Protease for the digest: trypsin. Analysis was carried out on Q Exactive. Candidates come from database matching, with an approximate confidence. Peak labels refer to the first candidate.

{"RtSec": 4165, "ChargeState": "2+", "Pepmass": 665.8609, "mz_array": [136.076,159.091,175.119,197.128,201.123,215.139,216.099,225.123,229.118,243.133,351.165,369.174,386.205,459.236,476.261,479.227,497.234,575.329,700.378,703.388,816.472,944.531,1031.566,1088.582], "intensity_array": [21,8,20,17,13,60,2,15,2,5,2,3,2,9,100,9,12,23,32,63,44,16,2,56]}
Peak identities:
175.119 y1 +R
476.261 y4 +PGF
575.329 y5 +V
703.388 y6 +Q
816.472 y7 +I
944.531 y8 +Q
1031.566 y9 +S
1088.582 y10 +G
243.133 b2 +EI
459.236 y4-NH3
225.123 b2-H2O
369.174 b4-H2O
497.234 b5-H2O
215.139 a2
197.128 internal-VP
216.099 internal-SQ
386.205 internal-IGSQ
Shortlist:
1) EIGSQIQVPGFR: 0.99
Modifications: none
Calculated monoisotopic mass: 1329.7041 Da
Explained intensity: 84%
Bonds covered: 8 of 11
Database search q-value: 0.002
Observed mass: 1329.707 Da
Order not fixed by the main ion series: E1-I2, P9-F11